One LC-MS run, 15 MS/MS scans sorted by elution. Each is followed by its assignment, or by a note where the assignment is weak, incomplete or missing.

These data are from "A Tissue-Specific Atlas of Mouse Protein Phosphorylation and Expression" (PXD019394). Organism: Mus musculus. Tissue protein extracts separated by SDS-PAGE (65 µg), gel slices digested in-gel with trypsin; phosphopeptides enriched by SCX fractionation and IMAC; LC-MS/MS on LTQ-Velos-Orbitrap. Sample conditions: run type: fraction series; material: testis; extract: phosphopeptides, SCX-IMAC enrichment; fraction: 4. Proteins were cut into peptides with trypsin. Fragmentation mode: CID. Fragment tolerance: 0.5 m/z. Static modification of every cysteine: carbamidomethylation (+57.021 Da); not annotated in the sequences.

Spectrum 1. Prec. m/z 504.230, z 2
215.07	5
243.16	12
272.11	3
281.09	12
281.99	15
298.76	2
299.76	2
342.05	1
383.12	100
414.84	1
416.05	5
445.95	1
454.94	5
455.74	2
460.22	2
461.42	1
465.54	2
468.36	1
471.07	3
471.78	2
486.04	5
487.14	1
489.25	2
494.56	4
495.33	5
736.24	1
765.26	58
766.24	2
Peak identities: 272.11 (y2), 765.26 (y7), 383.12 (y7^2), 243.16 (b2), 215.07 (a2), 495.33 (p-18^2), 766.24 (y7+i)
Ranked matches:
1. IEPGAST(+79.97)PR | 0.45
2. IEPGAS(+79.97)TPR | 0.40
Localization is not certain.
Taxon: Mus musculus
Observed mass: 1006.445 Da

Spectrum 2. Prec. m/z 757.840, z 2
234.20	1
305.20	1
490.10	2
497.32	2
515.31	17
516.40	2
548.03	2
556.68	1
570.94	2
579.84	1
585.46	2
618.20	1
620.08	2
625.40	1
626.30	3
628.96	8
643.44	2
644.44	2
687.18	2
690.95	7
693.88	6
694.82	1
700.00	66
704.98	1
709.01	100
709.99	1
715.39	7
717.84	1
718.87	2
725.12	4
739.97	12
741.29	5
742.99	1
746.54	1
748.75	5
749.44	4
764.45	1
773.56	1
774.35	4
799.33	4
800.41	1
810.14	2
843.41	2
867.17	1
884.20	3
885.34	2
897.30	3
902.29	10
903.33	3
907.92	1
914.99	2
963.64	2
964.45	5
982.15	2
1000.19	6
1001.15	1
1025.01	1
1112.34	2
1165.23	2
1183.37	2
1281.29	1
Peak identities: 515.31 (y5), 810.14 (y7), 897.30 (y8), 585.46 (y11^2), 628.96 (y12^2), 1000.19 (b9), 497.32 (y5-18), 626.30 (y6-17), 799.33 (y8-98), 644.44 (y13-98^2), 774.35 (b8-98), 902.29 (b9-98), 709.01 (p-98^2), 748.75 (p-18^2), 516.40 (y5+i), 800.41 (y8-98+i), 903.33 (b9-98+i), 1001.15 (b9+i)
Ranked matches:
1. (+42.01)-SESGSKSS(+79.97)QPLASK | 0.75
2. (+42.01)-SESGSKS(+79.97)SQPLASK | 0.20
Localization is not certain.
Observed mass: 1513.665 Da

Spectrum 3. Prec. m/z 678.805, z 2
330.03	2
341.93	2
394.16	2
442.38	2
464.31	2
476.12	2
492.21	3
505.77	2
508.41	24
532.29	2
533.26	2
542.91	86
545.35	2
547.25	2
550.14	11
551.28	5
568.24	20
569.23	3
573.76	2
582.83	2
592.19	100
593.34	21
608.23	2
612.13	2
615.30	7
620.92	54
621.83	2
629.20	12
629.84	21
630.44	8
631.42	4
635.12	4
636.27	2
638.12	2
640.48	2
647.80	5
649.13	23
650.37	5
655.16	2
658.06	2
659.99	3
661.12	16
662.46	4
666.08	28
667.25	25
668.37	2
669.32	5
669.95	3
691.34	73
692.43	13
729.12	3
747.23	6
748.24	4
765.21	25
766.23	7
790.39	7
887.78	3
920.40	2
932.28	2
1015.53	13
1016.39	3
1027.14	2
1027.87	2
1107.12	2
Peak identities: 592.19 (y6), 691.34 (y7), 790.39 (y8), 1015.53 (y10), 508.41 (y10^2), 666.08 (b6), 765.21 (b7), 542.91 (y11-98^2), 550.14 (b5-17), 568.24 (b6-98), 649.13 (b6-17), 747.23 (b7-18), 932.28 (b9-17), 629.84 (p-98^2), 569.23 (b6-98+i), 593.34 (y6+i), 692.43 (y7+i), 766.23 (b7+i), 1016.39 (y10+i)
Ranked matches:
1. SSS(+79.97)PQVVPSSSSK | 0.85
2. S(+79.97)SSPQVVPSSSSK | 0.05
3. SS(+79.97)SPQVVPSSSSK | 0.05
Localization is not certain.
Modifications: phosphorylation on S3
Taxon: Mus musculus
Observed mass: 1355.595 Da
Stretches of unproven order: S1-S3, P4-Q5, P8-K13

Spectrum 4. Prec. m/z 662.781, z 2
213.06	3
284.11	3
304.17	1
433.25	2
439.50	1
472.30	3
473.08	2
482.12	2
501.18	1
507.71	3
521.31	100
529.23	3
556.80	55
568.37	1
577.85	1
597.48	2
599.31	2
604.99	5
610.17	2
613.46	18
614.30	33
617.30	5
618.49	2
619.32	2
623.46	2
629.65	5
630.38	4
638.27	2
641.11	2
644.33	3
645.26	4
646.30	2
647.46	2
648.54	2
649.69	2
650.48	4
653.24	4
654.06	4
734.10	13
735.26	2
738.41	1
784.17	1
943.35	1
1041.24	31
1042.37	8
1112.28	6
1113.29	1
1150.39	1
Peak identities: 617.30 (y5), 1041.24 (y8), 521.31 (y8^2), 1112.28 (y9), 556.80 (y9^2), 213.06 (b2), 284.11 (b3), 1150.39 (b10), 599.31 (y5-18), 943.35 (y8-98), 472.30 (y8-98^2), 507.71 (y9-98^2), 610.17 (b6-98), 614.30 (p-98^2), 618.49 (y5+i), 1042.37 (y8+i), 1113.29 (y9+i)
Ranked matches:
1. VLAPCS(+79.97)PSEER | 0.98
Modifications: phosphorylation on S6
Taxon: Mus musculus
Observed mass: 1323.547 Da
Stretches of unproven order: V1-L2, P4-S6, P7-E10

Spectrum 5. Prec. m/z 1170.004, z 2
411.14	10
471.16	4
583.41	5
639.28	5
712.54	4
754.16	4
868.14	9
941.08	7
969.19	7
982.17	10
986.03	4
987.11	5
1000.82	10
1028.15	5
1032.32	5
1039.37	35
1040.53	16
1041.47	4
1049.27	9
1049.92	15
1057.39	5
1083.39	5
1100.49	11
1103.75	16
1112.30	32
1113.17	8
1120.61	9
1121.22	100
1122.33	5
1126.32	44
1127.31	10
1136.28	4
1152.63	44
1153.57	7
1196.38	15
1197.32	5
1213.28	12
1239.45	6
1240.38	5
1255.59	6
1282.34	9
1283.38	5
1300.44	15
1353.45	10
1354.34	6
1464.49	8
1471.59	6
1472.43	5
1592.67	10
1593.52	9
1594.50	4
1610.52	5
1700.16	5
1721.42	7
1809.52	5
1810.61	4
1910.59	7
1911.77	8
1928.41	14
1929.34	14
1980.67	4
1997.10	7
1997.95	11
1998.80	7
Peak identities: 411.14 (y3), 639.28 (y5), 754.16 (y6), 868.14 (y7), 982.17 (y8), 1039.37 (y9), 1126.32 (y10), 1239.45 (y11), 1353.45 (y12), 1610.52 (y14), 1809.52 (y16), 1049.92 (y18^2), 1100.49 (b9), 1213.28 (b10), 1300.44 (b11), 1471.59 (b13), 941.08 (y9-98), 1255.59 (y12-98), 1464.49 (y13-18), 1592.67 (y14-18), 1000.82 (y18-98^2), 1083.39 (b9-17), 1196.38 (b10-17), 1282.34 (b11-18), 1910.59 (b17-18), 1997.95 (b18-98), 1121.22 (p-98^2), 1040.53 (y9+i), 1127.31 (y10+i), 1197.32 (b10-17+i), 1240.38 (y11+i), 1354.34 (y12+i), 1472.43 (b13+i), 1593.52 (y14-18+i), 1810.61 (y16+i), 1998.80 (b18-98+i)
Ranked matches:
1. IQCQAQQENLSGNNDEVS(+79.97)PK | 0.99
Modifications: phosphorylation on S18
Taxon: Mus musculus
Observed mass: 2337.993 Da
Stretches of unproven order: I1-Q2, C3-Q4, A5-Q6, Q7-E8, E16-V17, S18-K20

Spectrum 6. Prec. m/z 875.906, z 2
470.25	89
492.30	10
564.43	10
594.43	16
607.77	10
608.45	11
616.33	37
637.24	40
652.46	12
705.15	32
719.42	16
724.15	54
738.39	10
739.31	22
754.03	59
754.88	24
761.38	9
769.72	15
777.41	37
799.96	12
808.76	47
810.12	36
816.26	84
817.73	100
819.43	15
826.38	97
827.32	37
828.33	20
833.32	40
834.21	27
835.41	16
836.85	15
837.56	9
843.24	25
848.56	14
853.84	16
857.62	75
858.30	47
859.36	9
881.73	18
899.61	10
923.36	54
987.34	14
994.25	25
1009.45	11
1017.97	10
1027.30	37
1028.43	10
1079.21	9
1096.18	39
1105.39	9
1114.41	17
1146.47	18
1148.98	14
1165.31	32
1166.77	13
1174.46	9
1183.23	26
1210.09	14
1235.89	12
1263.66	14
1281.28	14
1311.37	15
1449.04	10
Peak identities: 470.25 (y4), 637.24 (y5), 724.15 (y6), 923.36 (y8), 994.25 (y9), 1311.37 (y12), 1027.30 (b11), 1114.41 (b12), 1281.28 (b13), 1105.39 (y10-18), 1009.45 (b11-18), 1028.43 (b11+i)
Ranked matches:
1. GTPALTSEAAQSS(+79.97)PPTR | 0.98
Modifications: phosphorylation on S13
Taxon: Mus musculus
Observed mass: 1749.797 Da
Stretches of unproven order: G1-L5, T6-E8, A10-Q11, P14-R17

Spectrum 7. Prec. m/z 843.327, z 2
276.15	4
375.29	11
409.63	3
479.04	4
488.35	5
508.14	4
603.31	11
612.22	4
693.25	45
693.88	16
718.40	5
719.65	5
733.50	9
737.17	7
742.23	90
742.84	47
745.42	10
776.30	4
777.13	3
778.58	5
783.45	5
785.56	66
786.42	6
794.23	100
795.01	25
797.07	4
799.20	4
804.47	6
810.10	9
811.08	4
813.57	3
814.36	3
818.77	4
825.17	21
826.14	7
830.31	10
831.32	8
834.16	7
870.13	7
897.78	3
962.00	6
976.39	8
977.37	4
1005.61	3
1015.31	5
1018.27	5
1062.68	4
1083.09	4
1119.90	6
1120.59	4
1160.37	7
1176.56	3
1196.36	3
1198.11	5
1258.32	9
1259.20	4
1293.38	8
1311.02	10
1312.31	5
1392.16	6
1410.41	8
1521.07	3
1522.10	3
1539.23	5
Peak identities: 276.15 (y2), 375.29 (y3), 488.35 (y4), 603.31 (y5), 718.40 (y6), 976.39 (y8), 1258.32 (y10), 693.88 (y11^2), 742.23 (y12^2), 785.56 (y13^2), 1083.09 (b9), 1198.11 (b10), 1410.41 (b12), 830.31 (y7-17), 1160.37 (y10-98), 733.50 (y12-18^2), 612.22 (b6-98), 870.13 (b8-98), 1293.38 (b11-18), 1312.31 (b12-98), 693.25 (y12-98^2 or b6-17), 794.23 (p-98^2), 977.37 (y8+i), 1259.20 (y10+i)
Ranked matches:
1. DSPQS(+79.97)DEEDDIVEK | 0.99
Modifications: phosphorylation on S5
Taxon: Mus musculus
Observed mass: 1684.639 Da
Stretches of unproven order: S5-D6, E13-K14

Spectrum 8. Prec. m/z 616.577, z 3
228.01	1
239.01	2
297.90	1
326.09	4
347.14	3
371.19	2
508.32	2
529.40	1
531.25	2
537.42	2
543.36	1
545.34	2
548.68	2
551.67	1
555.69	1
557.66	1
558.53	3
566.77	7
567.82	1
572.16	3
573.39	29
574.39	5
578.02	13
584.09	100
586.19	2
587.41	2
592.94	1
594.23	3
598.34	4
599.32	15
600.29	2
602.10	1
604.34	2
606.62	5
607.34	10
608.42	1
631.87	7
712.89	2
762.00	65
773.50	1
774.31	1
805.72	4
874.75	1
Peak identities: 631.87 (y10^2), 762.00 (y12^2), 537.42 (y13^3), 239.01 (b2), 326.09 (b3), 584.09 (p-98^3)
Ranked matches:
1. S(+79.97)ASPYPTHCLSS(+79.97)PQR | 0.50
2. SAS(+79.97)PYPTHCLSS(+79.97)PQR | 0.30
3. S(+79.97)ASPYPTHCLS(+79.97)SPQR | 0.05
Localization is not certain.
Taxon: Mus musculus
Observed mass: 1846.709 Da

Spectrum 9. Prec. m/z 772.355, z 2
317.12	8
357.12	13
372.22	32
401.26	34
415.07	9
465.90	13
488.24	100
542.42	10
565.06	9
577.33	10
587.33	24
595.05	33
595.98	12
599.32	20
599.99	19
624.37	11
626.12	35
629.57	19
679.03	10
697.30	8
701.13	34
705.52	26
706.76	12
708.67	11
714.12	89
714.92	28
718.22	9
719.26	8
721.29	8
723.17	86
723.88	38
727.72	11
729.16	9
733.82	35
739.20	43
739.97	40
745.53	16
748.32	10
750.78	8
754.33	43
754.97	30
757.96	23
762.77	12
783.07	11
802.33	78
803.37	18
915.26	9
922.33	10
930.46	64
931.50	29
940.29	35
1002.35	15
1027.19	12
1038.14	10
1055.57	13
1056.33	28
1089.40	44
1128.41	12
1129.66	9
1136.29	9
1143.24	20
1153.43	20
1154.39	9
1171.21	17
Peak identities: 401.26 (y3), 488.24 (y4), 587.33 (y5), 802.33 (y7), 915.26 (y8), 1002.35 (y9), 1089.40 (y10), 595.05 (y11^2), 1056.33 (b10), 1143.24 (b11), 697.30 (y6-18), 357.12 (b4-98), 723.17 (p-98^2), 803.37 (y7+i)
Ranked matches:
1. TS(+79.97)SVSSISQVSPER | 0.45
2. TSS(+79.97)VSSISQVSPER | 0.25
3. T(+79.97)SSVSSISQVSPER | 0.25
Localization is not certain.
Taxon: Mus musculus
Observed mass: 1542.695 Da

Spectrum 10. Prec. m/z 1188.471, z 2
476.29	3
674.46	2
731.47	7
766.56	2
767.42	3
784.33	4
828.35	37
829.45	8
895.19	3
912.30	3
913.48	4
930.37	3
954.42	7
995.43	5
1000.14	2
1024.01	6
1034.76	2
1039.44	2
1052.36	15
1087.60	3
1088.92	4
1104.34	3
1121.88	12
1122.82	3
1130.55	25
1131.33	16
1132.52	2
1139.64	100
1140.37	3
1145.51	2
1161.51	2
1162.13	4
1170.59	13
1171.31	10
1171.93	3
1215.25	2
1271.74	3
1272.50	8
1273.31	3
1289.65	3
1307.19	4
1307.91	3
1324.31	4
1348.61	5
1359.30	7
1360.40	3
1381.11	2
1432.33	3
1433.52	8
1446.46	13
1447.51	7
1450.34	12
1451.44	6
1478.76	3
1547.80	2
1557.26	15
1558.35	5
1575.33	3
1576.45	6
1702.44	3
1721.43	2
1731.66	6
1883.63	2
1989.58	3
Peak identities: 476.29 (y3), 731.47 (y6), 828.35 (y7), 995.43 (y8), 1052.36 (y9), 1215.25 (y10), 1272.50 (y11), 1446.46 (y13), 1731.66 (y16), 1024.01 (y19^2), 930.37 (b9), 1104.34 (b11), 1161.51 (b12), 1324.31 (b13), 1702.44 (b17), 954.42 (y9-98), 1348.61 (y13-98), 1039.44 (y20-98^2), 784.33 (b8-17), 912.30 (b9-18), 913.48 (b9-17), 1450.34 (b15-98), 1547.80 (b16-98), 1883.63 (b19-17), 1139.64 (p-98^2), 829.45 (y7+i), 1273.31 (y11+i), 1447.51 (y13+i), 1451.44 (b15-98+i)
Ranked matches:
1. AEENNSGVESSGYGS(+79.97)PGPTWDR | 0.99
Modifications: phosphorylation on S15
Taxon: Mus musculus
Observed mass: 2374.927 Da
Stretches of unproven order: A1-E3, N4-S6, G7-E9, P18-T19, W20-R22

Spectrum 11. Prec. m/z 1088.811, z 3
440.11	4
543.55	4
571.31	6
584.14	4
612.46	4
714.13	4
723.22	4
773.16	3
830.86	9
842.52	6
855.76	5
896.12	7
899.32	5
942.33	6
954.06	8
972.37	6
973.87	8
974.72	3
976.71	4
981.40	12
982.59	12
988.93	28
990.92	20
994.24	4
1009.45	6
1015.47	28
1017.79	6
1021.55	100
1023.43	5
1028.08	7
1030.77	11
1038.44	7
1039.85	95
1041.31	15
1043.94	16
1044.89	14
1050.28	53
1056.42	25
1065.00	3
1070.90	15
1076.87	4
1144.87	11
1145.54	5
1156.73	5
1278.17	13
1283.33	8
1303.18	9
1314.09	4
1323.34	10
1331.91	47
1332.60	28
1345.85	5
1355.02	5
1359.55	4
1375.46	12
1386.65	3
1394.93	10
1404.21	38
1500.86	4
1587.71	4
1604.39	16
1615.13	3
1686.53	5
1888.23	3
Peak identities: 1278.17 (y11), 723.22 (y12^2), 830.86 (y14^2), 981.40 (y17^2), 1283.33 (y22^2), 1331.91 (y23^2), 1375.46 (y24^2), 1021.55 (y28^3), 1050.28 (y29^3), 1303.18 (b13), 1604.39 (b16), 972.37 (y17-18^2), 1015.47 (y28-18^3), 1043.94 (b21-98^2), 988.93 (y27^3 or y28-98^3), 1144.87 (y20-17^2 or y20-18^2), 1323.34 (y23-17^2 or y23-18^2), 1394.93 (b26-18^2 or y25-18^2), 1404.21 (y25^2 or b26^2), 1056.42 (p-98^3)
Ranked matches:
1. DSPSAGSPMEQSESTLSQS(+79.97)PTS(+79.97)PTTRPTLK | 0.40
2. DSPSAGSPMEQSESTLSQS(+79.97)PTSPTTRPT(+79.97)LK | 0.10
3. DSPSAGSPMEQSESTLSQS(+79.97)PTSPTT(+79.97)RPTLK | 0.10
4. DSPSAGSPMEQSESTLSQS(+79.97)PTSPT(+79.97)TRPTLK | 0.05
Localization is not certain.
Observed mass: 3263.411 Da

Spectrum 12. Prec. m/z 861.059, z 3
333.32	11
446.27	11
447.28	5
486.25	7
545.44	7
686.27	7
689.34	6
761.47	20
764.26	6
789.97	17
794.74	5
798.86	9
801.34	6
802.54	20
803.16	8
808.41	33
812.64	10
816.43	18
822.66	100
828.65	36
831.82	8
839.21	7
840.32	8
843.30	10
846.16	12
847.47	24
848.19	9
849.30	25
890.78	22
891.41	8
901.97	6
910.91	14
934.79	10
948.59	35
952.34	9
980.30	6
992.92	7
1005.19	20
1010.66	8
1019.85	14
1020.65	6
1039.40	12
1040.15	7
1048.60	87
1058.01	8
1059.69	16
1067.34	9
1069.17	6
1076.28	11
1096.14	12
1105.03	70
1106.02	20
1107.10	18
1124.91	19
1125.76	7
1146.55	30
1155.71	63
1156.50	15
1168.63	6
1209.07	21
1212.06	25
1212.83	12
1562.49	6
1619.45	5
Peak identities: 333.32 (y3), 545.44 (y5), 761.47 (y7), 890.78 (y8), 764.26 (y13^2), 847.47 (y14^2), 948.59 (y16^2), 1005.19 (y17^2), 1048.60 (y18^2), 1105.03 (y19^2), 1155.71 (y20^2), 1212.06 (y21^2), 910.91 (b16^2), 1168.63 (b21^2), 798.86 (y14-98^2), 1059.69 (b19-18^2), 1076.28 (b20-98^2), 1019.85 (y9 or b19-98^2), 828.65 (p-98^3)
Ranked matches:
1. SALTLSLDSS(+79.97)PKS(+79.97)DEESEVISVK | 0.80
2. SALTLSLDS(+79.97)S(+79.97)PKSDEESEVISVK | 0.10
Localization is not certain.
Taxon: Mus musculus
Observed mass: 2580.155 Da

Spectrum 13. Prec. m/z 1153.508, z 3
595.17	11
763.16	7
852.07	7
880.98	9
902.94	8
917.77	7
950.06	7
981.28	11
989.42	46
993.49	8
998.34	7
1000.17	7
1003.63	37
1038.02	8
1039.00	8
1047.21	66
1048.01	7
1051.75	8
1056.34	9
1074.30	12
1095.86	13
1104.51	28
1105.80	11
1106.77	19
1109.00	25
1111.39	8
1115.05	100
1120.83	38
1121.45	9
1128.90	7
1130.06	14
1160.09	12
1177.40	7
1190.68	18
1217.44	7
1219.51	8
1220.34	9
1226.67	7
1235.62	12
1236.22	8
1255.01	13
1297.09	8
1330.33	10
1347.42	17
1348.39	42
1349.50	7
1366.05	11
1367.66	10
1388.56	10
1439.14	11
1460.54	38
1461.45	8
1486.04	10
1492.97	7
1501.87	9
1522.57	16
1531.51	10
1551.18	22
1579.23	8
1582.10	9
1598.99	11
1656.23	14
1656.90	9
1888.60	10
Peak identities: 763.16 (y6), 989.42 (y8), 1104.51 (y9), 1219.51 (y10), 1347.42 (y11), 1460.54 (y12), 1531.51 (y13), 880.98 (y15^2), 1003.63 (y18^2), 1047.21 (y19^2), 1190.68 (y22^2), 1255.01 (y23^2), 1388.56 (y25^2), 950.06 (b7), 1000.17 (b18^2), 1056.34 (b19^2), 1235.62 (b22^2), 1348.39 (b24^2), 1486.04 (b26^2), 1656.90 (b29^2), 1038.02 (y19-18^2), 852.07 (b7-98), 981.28 (b8-98), 1111.39 (b20-18^2), 1128.90 (b21-98^2), 1501.87 (b27-98^2), 1439.14 (y27-98^2 or y26^2), 1522.57 (y28-98^2 or b13-18), 1120.83 (p-98^3), 1461.45 (y12+i)
Ranked matches:
1. RCS(+79.97)VTS(+79.97)VESTVSSGTQTAIQDDPEQFEVIK | 0.40
2. RCSVT(+79.97)S(+79.97)VESTVSSGTQTAIQDDPEQFEVIK | 0.20
3. RCS(+79.97)VT(+79.97)SVESTVSSGTQTAIQDDPEQFEVIK | 0.10
Localization is not certain.
Observed mass: 3457.502 Da

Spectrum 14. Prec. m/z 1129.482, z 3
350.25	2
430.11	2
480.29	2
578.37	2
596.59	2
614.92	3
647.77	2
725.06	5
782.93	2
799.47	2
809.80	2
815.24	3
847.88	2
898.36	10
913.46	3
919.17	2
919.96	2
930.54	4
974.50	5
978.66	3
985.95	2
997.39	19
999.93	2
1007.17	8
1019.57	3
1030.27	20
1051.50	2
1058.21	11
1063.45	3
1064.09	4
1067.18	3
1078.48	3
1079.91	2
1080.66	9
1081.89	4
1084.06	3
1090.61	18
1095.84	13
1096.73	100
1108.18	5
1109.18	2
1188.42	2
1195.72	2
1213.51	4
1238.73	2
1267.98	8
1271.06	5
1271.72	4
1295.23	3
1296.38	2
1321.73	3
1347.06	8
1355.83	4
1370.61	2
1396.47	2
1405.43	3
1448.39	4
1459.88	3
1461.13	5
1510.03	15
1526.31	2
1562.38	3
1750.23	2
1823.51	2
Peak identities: 596.59 (y11^2), 725.06 (y14^2), 898.36 (y17^2), 1019.57 (y19^2), 1084.06 (y20^2), 1213.51 (y23^2), 1271.06 (y24^2), 1321.73 (y25^2), 1405.43 (y26^2), 1510.03 (y28^2), 1823.51 (b16), 1461.13 (y28-98^2), 1030.27 (y29-98^3), 1090.61 (y30-18^3), 350.25 (b3-18), 480.29 (b5-98), 1051.50 (b10-98)
Ranked matches:
1. VTS(+79.97)PIS(+79.97)TDGMAEELTMDGVTGEHPQIPNGSR | 0.70
2. VTS(+79.97)PIST(+79.97)DGMAEELTMDGVTGEHPQIPNGSR | 0.10
3. VT(+79.97)SPIS(+79.97)TDGMAEELTMDGVTGEHPQIPNGSR | 0.05
Localization is not certain.
Taxon: Mus musculus
Observed mass: 3385.424 Da

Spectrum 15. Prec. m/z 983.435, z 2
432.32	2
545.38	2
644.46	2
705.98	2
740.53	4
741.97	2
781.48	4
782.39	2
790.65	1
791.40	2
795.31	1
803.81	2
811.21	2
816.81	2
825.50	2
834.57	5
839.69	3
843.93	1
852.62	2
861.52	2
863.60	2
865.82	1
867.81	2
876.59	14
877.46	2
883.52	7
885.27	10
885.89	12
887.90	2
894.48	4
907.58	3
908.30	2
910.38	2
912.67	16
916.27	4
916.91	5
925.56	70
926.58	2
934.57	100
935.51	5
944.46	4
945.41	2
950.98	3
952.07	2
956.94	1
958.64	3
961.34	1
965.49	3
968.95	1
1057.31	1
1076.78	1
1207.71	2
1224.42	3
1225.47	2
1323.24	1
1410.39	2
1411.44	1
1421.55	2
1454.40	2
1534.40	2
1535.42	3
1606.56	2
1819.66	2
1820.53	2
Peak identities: 781.48 (y7), 944.46 (y8), 839.69 (y14^2), 883.52 (y15^2), 741.97 (b7), 1534.40 (b13), 910.38 (b16^2), 740.53 (y13-98^2), 834.57 (y15-98^2), 811.21 (b8-98), 1606.56 (b15-98), 934.57 (p-98^2), 782.39 (y7+i), 945.41 (y8+i)
Ranked matches:
1. SLSTS(+79.97)GES(+79.97)LYHVLGLDK | 0.75
2. SLST(+79.97)SGES(+79.97)LYHVLGLDK | 0.15
3. SLS(+79.97)TSGES(+79.97)LYHVLGLDK | 0.05
Localization is not certain.
Taxon: Mus musculus
Observed mass: 1964.855 Da